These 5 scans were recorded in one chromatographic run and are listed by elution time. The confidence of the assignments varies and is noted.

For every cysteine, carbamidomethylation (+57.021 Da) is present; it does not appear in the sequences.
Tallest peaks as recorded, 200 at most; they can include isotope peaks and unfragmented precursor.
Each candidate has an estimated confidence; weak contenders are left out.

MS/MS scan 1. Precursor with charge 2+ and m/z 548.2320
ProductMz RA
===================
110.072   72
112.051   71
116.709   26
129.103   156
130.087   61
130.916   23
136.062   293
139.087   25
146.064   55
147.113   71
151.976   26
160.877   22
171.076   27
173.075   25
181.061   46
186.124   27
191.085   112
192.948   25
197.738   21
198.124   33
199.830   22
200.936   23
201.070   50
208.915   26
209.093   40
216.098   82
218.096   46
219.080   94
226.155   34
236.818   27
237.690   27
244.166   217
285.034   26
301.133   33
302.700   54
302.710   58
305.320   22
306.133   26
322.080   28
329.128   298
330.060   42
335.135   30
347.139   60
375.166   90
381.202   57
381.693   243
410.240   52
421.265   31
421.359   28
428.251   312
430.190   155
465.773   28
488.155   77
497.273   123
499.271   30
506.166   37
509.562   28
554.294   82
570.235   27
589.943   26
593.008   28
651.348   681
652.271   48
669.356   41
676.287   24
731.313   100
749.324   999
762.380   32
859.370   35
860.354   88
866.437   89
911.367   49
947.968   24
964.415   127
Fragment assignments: 147.113 y1, 244.166 y2, 428.251 y4, 652.271 y6, 749.324 y7, 375.166 y7^2, 964.415 y9, 219.080 b2, 347.139 b3, 129.103 y1-H2O, 130.087 y1-NH3, 226.155 y2-H2O, 410.240 y4-H2O, 497.273 y5-H3PO4, 554.294 y6-H3PO4, 651.348 y7-H3PO4, 731.313 y7-H2O, 859.370 y8-H2O, 860.354 y8-NH3, 430.190 y8-H2O^2, 866.437 y9-H3PO4, 201.070 b2-H2O, 329.128 b3-H2O, 570.235 b6-H3PO4, 191.085 a2, 216.098 internal-SQ, 322.080 internal-PGS[+79.9663], 506.166 internal-PGS[+79.9663]PS
Best candidate: MSQPGS[+79.9663]PSPK
Probability correct: 0.95
Precursor mass error: +2.4 ppm | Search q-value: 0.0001

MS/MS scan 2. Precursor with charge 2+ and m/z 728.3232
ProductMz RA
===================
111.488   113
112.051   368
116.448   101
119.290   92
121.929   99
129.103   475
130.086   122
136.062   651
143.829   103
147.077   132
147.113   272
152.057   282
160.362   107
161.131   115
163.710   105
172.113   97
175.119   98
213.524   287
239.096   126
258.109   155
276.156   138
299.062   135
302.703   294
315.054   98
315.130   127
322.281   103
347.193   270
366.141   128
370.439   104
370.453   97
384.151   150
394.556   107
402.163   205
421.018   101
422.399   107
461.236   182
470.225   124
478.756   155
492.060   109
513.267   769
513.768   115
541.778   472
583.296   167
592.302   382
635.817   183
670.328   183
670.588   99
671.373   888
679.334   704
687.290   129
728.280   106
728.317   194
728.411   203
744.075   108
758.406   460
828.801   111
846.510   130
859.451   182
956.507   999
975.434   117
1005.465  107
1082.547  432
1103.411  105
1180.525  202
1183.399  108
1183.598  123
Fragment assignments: 147.113 y1, 276.156 y2, 347.193 y3, 461.236 y4, 671.373 y6, 758.406 y7, 859.451 y8, 956.507 y9, 478.756 y9^2, 1180.525 y11, 129.103 y1-H2O, 130.086 y1-NH3, 513.267 y10-H3PO4^2, 1082.547 y11-H3PO4, 541.778 y11-H3PO4^2, 1183.598 y12-H3PO4, 592.302 y12-H3PO4^2, 635.817 y13-H3PO4^2, 258.109 b3-H2O, 315.130 b4-H2O, 402.163 b5-H3PO4, 687.290 b8-H3PO4, 147.077 a2, 679.334 precursor-H3PO4^2, 513.768 y10-H3PO4^2 isotope
Best candidate: SSTGS[+79.9663]PTSPLNAEK
Probability correct: 0.99
Precursor mass error: +1.9 ppm | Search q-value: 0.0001

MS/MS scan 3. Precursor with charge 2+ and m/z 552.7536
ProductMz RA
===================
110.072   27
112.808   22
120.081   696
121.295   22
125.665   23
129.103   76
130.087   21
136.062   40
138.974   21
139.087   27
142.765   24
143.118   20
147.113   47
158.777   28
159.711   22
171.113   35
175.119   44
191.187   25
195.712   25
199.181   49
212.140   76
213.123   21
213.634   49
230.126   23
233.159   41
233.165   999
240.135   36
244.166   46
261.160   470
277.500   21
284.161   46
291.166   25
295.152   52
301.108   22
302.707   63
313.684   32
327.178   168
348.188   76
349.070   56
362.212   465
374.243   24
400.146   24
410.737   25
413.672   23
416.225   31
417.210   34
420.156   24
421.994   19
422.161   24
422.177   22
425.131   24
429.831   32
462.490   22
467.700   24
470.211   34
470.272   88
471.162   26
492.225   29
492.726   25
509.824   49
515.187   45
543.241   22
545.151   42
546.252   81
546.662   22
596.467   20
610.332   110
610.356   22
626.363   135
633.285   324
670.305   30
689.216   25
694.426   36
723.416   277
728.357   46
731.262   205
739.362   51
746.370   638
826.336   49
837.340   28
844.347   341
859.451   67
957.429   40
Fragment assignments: 147.113 y1, 291.166 y3, 348.188 y4, 515.187 y5, 731.262 y7, 844.347 y8, 957.429 y9, 261.160 b2, 374.243 b3, 129.103 y1-H2O, 130.087 y1-NH3, 417.210 y5-H3PO4, 546.252 y6-H3PO4, 633.285 y7-H3PO4, 746.370 y8-H3PO4, 826.336 y8-H2O, 413.672 y8-H2O^2, 859.451 y9-H3PO4, 470.211 y9-H2O^2, 233.165 a2, 120.081 immonium F
Best candidate: FLLSES[+79.9663]GSGK
Probability correct: 0.98
Precursor mass error: +2.4 ppm | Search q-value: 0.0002

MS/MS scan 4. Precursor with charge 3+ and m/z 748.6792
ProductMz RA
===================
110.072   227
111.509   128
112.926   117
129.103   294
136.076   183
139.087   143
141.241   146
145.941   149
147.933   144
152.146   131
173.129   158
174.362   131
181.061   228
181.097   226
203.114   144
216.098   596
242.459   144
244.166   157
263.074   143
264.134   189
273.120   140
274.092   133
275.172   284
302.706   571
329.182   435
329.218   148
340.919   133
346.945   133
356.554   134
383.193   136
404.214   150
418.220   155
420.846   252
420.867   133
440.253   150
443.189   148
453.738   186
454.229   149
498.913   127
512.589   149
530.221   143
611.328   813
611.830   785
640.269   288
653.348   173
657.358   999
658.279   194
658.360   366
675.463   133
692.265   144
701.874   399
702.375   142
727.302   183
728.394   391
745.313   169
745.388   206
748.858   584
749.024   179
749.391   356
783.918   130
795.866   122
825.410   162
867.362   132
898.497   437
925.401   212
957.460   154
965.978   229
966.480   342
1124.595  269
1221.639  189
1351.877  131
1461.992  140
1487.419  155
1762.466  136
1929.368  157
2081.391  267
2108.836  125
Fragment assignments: 275.172 y3, 404.214 y4, 657.358 y7, 329.182 y7^2, 728.394 y8, 898.497 y10, 1124.595 y12, 1221.639 y13, 611.328 y13^2, 216.098 b2, 273.120 b3, 658.279 b8, 129.103 y1-H2O, 965.978 y22-H3PO4^2, 640.269 b8-H2O, 727.302 b9-H3PO4, 925.401 b11-H3PO4, 383.193 internal-PGVE, 454.229 internal-PGVEA, 611.830 y13^2 isotope, 658.360 y7 isotope, 966.480 y22-H3PO4^2 isotope
Best candidate: SQGGGDGVS[+79.9663]PTPPEGLAPGVEAGK
Probability correct: 0.45
Competing matches: SQGGGDGVSPT[+79.9663]PPEGLAPGVEAGK (0.45)
The peaks do not settle the modification site.

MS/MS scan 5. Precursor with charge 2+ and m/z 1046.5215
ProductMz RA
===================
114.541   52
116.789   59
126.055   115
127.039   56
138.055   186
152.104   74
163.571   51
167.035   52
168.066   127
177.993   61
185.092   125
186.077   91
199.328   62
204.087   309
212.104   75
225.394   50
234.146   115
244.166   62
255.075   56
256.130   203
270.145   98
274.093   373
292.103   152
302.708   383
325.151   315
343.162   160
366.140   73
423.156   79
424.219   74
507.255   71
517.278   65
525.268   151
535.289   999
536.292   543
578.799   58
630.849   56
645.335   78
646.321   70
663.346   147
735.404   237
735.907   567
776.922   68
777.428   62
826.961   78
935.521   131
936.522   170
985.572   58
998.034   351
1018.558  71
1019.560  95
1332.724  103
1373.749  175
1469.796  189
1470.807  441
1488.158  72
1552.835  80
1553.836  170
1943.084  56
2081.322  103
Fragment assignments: 234.146 y2, 535.289 y5, 663.346 y6, 1018.558 y9, 1469.796 y14, 735.404 y14^2, 185.092 b2, 256.130 b3, 343.162 b4, 517.278 y5-H2O, 645.335 y6-H2O, 646.321 y6-NH3, 1552.835 y15-H3PO4, 776.922 y15-H3PO4^2, 325.151 b4-H2O, 424.219 b5-H2O, 525.268 b6-H3PO4, 536.292 y5 isotope, 777.428 y15-H3PO4^2 isotope
Best candidate: [+42.0106]-AAASVT[+79.9663]PPGSLELLQPGFSK
Probability correct: 0.90
Precursor mass error: -0.2 ppm | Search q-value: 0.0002

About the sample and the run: The sample under study is from Homo sapiens. For digestion, trypsin was used. Fragmentation was carried out by HCD, with Q Exactive HF as the instrument.